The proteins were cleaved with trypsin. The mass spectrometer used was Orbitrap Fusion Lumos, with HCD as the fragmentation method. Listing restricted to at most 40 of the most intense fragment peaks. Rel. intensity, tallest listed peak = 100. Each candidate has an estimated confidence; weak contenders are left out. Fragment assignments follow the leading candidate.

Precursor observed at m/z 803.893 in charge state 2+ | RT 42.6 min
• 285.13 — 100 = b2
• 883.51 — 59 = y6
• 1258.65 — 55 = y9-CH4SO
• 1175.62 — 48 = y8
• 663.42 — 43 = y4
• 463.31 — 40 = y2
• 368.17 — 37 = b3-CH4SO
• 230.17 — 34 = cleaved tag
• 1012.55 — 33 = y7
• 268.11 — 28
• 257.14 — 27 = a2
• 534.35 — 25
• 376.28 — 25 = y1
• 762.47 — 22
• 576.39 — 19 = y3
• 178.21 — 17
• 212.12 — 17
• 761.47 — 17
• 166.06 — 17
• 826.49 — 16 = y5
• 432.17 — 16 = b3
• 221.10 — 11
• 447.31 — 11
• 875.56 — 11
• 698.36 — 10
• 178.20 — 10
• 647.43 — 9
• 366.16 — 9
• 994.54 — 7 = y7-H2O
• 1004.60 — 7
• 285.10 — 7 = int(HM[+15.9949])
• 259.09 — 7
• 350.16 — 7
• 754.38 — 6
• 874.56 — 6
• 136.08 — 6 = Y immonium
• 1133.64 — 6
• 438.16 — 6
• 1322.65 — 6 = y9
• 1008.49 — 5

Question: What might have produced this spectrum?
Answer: FHM[+15.9949]YEGYSLSK[+229.1629] [near certain, 99%]

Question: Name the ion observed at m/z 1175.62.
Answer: Ion: y8. m/z: 1175.62. Corresponds to the last 8 residues (YEGYSLSK), charge 1+.

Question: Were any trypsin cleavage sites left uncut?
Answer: The peptide contains none.